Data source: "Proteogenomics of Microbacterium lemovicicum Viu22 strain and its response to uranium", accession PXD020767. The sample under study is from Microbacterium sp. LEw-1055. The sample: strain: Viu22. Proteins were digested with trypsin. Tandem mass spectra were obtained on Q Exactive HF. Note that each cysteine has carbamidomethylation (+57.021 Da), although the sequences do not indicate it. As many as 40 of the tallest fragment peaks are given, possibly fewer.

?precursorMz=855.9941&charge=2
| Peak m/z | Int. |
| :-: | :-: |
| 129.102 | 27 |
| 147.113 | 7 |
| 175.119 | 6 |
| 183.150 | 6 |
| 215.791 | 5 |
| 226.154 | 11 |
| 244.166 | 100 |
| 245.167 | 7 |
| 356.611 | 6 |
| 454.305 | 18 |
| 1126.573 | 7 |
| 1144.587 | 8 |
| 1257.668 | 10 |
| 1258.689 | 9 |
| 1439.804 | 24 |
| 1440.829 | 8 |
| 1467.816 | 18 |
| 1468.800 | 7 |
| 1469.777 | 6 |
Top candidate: RVESVSQSLASLPIPK [90%]
Modifications: none; Elemental formula: C75H131N21O24; Calculated monoisotopic mass: 1709.9676 Da; Precursor mass error: +3.5 ppm; Matched intensity: 71%; Bond coverage: 4 of 15; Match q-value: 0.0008; Measured neutral mass: 1709.974 Da
What each peak is: y1 (147.113); y2 (244.166); y4 (454.305); b11 (1144.587); b12 (1257.668); b14 (1467.816); y1-H2O (129.102); y2-H2O (226.154); b11-H2O (1126.573)